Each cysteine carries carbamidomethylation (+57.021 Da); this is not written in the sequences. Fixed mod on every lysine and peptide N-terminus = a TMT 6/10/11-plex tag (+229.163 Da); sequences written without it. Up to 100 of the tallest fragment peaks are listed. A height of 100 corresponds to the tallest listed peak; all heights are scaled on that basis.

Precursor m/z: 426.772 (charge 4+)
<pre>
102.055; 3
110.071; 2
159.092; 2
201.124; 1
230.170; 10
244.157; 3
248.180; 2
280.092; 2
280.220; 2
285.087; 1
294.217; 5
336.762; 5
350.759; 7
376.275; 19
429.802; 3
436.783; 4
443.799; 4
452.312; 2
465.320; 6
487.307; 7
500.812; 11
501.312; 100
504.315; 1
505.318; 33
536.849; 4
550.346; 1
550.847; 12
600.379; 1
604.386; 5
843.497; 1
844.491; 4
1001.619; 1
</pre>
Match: KIWDVVEK
Posterior probability: 99%
Mods: only the fixed ones | Molecular formula: C72[13C]12H137N14[15N]3O19 | Bonds covered: 7 of 7 | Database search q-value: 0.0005 | Protein's organism: Bos taurus | Residues the ladder does not order: none
Labelled peaks: y1 +K at 376.275, y2 +E at 505.318, y3 +V at 604.386, b1++ +K at 294.217, b2++ +I at 350.759, b3++ +W at 443.799, b4 +D at 1001.619, b4++ at 501.312, b5++ +V at 550.847, b6++ +V at 600.379, y2-H2O at 487.307, y2-H2O++ at 244.157, imm E at 102.055, imm W at 159.092, intact tag at 230.170

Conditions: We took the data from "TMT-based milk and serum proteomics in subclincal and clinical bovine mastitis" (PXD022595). Species of origin: Bos taurus. Naturally occurring bovine mastitis was studied by quantifying milk and serum proteome changes in healthy cows, cows with subclinical mastitis and cows with clinical mastitis. Samples from individual cows were TMT sixplex labelled together with a pooled internal standard and analysed by shotgun LC-MS/MS; these runs are the serum sets. Conditions of this sample: material: serum. Cleaved with trypsin. These spectra were measured on Q Exactive.